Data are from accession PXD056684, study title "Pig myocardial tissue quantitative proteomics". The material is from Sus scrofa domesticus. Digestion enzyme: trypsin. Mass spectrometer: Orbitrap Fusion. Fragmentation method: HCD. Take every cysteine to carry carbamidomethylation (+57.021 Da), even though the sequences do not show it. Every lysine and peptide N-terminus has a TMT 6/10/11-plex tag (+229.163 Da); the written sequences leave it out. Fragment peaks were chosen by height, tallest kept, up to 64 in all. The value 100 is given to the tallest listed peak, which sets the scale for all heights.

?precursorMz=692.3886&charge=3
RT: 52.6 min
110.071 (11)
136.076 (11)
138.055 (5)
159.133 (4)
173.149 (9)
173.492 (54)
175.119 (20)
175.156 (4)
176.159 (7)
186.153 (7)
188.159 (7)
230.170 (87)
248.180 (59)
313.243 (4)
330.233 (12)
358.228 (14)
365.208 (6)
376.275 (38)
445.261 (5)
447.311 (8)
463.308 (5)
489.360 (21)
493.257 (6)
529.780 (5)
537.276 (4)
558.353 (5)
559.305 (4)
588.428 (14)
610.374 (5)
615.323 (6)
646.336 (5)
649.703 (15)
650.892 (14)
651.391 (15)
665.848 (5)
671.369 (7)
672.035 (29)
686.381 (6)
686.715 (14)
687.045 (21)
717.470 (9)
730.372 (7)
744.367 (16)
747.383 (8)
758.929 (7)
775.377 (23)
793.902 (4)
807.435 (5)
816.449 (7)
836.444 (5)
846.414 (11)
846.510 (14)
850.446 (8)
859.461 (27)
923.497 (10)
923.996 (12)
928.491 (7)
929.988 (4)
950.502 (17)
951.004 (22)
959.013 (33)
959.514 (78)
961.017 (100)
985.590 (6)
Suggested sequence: QSNSEANLREEVLK - 0.99
Modified residues: only the fixed ones | Chemical formula: C82[13C]8H153N23[15N]2O30 | Theoretical neutral mass: 2074.1424 Da | Error: +0.7 ppm | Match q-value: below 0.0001 | Residues the ladder does not order: L8-R9
Assignments: y1 376.28, y2 489.36, y3 588.43, y4 717.47, y5 846.51, y7^2+ 558.35, y9^2+ 650.89, y11^2+ 758.93, y13^2+ 859.46, b1 358.23, b2 445.26, b3 559.31, b4 646.34, b5 775.38, b6 846.41, b9^2+ 615.32, b11^2+ 744.37, b12^2+ 793.90, b13^2+ 850.45, y6-NH3 985.59, y12-NH3^2+ 807.44, a1 330.23, a5 747.38, parent-H2O^3+ 686.38, parent-NH3^3+ 686.72, whole tag 230.17, y9^2+ isotope 651.39, parent-NH3^3+ isotope 687.05